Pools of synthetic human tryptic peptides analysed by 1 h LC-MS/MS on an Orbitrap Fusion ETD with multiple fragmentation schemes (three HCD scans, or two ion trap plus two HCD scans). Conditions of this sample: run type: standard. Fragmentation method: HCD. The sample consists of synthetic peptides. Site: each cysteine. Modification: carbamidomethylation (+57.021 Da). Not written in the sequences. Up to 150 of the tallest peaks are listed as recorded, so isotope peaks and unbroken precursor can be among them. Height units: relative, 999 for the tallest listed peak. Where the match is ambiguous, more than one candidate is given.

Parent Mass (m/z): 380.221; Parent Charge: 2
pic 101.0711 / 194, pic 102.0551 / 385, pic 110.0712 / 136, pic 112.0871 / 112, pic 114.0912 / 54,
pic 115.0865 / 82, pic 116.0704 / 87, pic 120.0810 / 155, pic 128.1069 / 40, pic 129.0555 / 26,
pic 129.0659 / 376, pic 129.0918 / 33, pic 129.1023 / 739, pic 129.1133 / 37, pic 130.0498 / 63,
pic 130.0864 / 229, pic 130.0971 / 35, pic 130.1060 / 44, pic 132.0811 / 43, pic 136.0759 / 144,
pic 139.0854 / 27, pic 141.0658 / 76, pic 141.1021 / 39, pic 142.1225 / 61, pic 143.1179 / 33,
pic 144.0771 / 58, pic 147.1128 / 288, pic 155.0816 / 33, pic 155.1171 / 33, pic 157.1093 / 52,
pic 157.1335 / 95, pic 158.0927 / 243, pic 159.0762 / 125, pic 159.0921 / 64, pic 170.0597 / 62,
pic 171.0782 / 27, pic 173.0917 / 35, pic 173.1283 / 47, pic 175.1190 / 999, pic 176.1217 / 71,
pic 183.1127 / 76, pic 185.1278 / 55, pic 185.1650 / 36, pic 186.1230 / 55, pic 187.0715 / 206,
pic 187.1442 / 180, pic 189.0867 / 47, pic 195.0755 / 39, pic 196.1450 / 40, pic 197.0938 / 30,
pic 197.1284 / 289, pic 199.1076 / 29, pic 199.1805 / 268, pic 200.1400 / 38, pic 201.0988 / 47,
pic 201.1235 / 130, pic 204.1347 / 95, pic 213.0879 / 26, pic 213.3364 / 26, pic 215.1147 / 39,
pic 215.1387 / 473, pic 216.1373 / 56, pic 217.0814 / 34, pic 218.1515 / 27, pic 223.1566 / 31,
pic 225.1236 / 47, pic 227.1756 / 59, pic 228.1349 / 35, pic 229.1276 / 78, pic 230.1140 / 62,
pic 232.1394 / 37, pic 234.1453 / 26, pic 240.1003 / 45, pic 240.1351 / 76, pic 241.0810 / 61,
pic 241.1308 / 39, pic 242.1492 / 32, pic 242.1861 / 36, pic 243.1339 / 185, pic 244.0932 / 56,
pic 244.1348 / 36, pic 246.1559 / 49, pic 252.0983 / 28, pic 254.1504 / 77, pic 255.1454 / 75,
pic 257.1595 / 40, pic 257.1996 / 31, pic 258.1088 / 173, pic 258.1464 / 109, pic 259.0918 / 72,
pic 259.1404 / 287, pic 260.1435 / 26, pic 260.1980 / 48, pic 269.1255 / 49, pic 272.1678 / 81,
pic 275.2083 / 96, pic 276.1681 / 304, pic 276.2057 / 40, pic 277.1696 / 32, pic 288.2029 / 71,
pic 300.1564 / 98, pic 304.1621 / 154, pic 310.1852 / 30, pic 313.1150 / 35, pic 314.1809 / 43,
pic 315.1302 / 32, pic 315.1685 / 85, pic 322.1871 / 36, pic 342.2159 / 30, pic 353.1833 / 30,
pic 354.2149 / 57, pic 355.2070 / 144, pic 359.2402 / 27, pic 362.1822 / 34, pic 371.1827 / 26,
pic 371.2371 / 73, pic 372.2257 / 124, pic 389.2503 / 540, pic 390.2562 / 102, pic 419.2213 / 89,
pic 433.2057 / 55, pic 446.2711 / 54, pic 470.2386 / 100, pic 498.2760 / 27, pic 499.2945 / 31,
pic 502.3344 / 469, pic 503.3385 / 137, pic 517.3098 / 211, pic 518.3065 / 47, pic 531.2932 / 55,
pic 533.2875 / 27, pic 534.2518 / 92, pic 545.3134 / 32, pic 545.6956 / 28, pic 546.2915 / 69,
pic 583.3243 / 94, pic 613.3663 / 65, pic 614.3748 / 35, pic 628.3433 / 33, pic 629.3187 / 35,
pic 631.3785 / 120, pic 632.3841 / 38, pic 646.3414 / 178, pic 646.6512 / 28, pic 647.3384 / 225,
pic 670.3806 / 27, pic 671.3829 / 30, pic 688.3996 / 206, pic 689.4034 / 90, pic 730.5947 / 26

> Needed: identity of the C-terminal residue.
Arginine, i.e. R.

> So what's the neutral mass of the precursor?
758.427 Da, calculated as (m/z − 1.00728) × 2.

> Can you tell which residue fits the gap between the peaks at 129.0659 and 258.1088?
The spacing comes out at 129.0429. That corresponds to glutamate (E), residue mass 129.0426.

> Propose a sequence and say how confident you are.
AGEILTR [0.99]

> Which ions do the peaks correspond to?
175.1190: y1 | 389.2503: y3 | 502.3344: y4 | 102.0551: immonium E | 129.0659: b2 | 276.1681: y2 | 259.1404: y2-NH3 | 158.0927: y1-NH3 | 688.3996: y6 | 101.0711: a2 | 258.1088: b3 | 503.3385: y4 isotope | 372.2257: y3-NH3 | 631.3785: y5 | 112.0871: immonium R-NH3 | 390.2562: y3 isotope | 300.1564: int. GEI | 689.4034: y6 isotope | 371.2371: y3-H2O | 176.1217: y1 isotope | 613.3663: y5-H2O | 230.1140: a3 | 157.1093: y1-H2O | 240.1003: b3-H2O | 632.3841: y5 isotope | 129.1133: immonium R | 614.3748: y5-H2O isotope | 277.1696: y2 isotope | 353.1833: b4-H2O | 260.1435: y2-NH3 isotope

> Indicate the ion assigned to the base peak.
Assignment for m/z 175.1190: y1, i.e. the last residue (R), charge 1+.

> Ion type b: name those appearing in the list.
b2 and b3.